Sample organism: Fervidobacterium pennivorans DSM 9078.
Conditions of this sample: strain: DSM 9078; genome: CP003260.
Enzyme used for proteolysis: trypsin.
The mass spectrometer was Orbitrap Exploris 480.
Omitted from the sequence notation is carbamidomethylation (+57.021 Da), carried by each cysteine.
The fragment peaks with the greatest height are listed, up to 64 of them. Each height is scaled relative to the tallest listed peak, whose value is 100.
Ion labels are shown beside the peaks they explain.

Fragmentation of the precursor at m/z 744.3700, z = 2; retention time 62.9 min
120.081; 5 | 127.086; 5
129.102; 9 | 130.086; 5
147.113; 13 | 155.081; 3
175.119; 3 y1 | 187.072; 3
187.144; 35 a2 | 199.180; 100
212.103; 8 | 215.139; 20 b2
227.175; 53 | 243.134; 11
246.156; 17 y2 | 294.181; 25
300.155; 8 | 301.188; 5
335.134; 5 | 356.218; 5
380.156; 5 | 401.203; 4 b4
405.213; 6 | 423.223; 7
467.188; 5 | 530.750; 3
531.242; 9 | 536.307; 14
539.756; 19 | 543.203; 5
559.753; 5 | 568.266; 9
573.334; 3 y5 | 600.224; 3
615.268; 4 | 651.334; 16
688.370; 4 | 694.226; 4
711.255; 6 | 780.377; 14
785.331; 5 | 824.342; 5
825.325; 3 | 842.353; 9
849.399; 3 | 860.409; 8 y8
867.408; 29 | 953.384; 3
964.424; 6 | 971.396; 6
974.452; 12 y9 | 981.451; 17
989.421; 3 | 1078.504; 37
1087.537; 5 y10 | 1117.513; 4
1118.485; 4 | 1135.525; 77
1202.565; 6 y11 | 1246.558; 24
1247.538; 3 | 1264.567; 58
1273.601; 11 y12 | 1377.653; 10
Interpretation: TIADLNGDDIVDAR, firm
Formula: C61H102N18O25
Theoretical neutral mass: 1486.7264 Da
Mass error: -0.6 ppm
Intensity explained: 15%
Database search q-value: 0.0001
Protein's organism: Fervidobacterium pennivorans
Observed mass: 1486.725 Da